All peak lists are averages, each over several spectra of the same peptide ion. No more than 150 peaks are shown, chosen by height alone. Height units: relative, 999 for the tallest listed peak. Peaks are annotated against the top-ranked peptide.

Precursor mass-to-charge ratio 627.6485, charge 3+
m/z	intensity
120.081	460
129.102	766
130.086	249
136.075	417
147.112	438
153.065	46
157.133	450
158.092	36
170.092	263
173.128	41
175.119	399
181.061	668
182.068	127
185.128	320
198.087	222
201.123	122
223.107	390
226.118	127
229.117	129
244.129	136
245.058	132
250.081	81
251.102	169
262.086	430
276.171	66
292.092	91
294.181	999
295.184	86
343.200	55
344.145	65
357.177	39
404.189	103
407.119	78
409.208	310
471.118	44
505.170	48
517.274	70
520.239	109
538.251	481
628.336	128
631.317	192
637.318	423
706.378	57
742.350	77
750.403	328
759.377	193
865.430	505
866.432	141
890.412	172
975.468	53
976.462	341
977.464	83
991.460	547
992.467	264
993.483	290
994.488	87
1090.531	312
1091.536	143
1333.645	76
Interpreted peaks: 147.112 y1+, 294.181 y2+, 409.208 y3+, 538.251 y4+, 637.318 y5+, 750.403 y6+, 865.430 y7+, 993.483 y8+, 129.102 y1-H2O+, 130.086 y1-NH3+, 276.171 y2-H2O+, 520.239 y4-H2O+, 975.468 y8-H2O+, 976.462 y8-NH3+, 344.145 int VED, 357.177 int QDL, 120.081 immonium F, 295.184 y2+ iso1, 866.432 y7+ iso1, 977.464 y8-NH3+ iso1, 994.488 y8+ iso1
ID: LEGELKSMQDLVEDFK, probability 99%
PTMs: none | Elemental formula: C82H133N19O29S | Monoisotopic mass: 1879.9237 Da | Bond coverage: 8 of 15 | Protein: Keratin, type II cytoskeletal 2 oral (KRT76, Q01546) | Location: 255-270 | Residues the ladder does not order: L1-M8

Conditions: Sample source (organism): Homo sapiens. Fragmentation: HCD.